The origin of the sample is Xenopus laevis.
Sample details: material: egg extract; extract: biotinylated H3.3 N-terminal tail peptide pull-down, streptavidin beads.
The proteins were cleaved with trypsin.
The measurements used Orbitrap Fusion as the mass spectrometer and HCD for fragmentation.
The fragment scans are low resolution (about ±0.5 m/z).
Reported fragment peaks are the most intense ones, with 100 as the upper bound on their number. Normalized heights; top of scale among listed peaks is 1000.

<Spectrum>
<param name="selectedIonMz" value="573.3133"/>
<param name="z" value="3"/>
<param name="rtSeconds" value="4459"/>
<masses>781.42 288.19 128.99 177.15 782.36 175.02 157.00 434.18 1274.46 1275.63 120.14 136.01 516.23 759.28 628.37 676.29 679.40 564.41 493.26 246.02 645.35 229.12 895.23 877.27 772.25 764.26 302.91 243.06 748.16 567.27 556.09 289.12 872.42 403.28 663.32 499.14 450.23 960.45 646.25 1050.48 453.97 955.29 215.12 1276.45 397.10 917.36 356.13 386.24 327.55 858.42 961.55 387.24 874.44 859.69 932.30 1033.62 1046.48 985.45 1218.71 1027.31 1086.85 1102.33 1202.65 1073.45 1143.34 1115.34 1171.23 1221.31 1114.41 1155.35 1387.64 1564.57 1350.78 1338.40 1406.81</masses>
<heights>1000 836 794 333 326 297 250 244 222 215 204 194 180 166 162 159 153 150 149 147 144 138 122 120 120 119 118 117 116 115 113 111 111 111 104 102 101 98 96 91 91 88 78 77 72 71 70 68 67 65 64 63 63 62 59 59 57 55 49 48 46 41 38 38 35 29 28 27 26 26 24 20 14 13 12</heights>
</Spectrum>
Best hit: GVGFDRTLGGLEIDLR, 0.99
Formula: C75H124N22O24; Intensity explained: 48%; Backbone bonds with an ion: 10 of 15; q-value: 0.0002; Observed mass: 1716.918 Da
Interpreted peaks:
175.02: y1+ +R
288.19: y2+ +L
403.28: y3+ +D
516.23: y4+ +I
645.35: y5+ +E
872.42: y8+ +GGL
985.45: y9+ +L
493.26: y9++
679.40: y12++ +DRT
781.42: y14++ +GF
157.00: b2+ +GV
960.45: b10+
1073.45: b11+ +L
1202.65: b12+ +E
499.14: y4-NH3+
128.99: a2+
772.25: b15++ or y14-H2O++
567.27: precursor-H2O+++
120.14: imm F
961.55: b10+ 13C